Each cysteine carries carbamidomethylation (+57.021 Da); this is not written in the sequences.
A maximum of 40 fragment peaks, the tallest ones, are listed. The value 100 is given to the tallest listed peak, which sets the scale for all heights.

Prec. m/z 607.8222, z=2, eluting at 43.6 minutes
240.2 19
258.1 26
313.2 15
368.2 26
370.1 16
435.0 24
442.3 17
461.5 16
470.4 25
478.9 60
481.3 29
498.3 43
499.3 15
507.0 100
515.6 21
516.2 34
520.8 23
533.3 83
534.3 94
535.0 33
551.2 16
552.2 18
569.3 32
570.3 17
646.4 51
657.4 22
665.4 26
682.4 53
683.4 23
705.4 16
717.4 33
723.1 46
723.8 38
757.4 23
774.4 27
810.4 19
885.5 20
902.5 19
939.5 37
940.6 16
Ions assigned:
mz,ion
533.3,y4
646.4,y5 +L
774.4,y6 +Q
902.5,y7 +Q
313.2,b3 +LAQ
569.3,b5 +QQ
682.4,b6 +L
810.4,b7 +K
939.5,b8 +E
470.4,b8(2+)
534.3,b9(2+) +Q
258.1,y2-H2O
757.4,y6-NH3
552.2,b5-NH3
665.4,b6-NH3
516.2,y8(2+) or y4-NH3
683.4,b6+i
940.6,b8+i
Top hit: LAQQQLKEQE
Certainty: almost certain
Alternative assignments: n/a
Mods: none | Mass error: -0.3 ppm | Backbone bonds with an ion: 7 of 9 | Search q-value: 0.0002 | Taxon: Schizosaccharomyces pombe | Observed mass: 1213.630 Da

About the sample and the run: Sample source (organism): Schizosaccharomyces pombe OY26. The sample: strain: oy26; material: whole cell lysate; extract: in-gel digest with GluC. Digested with Glu-C. Tandem mass spectra were obtained on LTQ Orbitrap Elite by means of CID fragmentation. The fragment scans are low resolution (about ±0.5 m/z).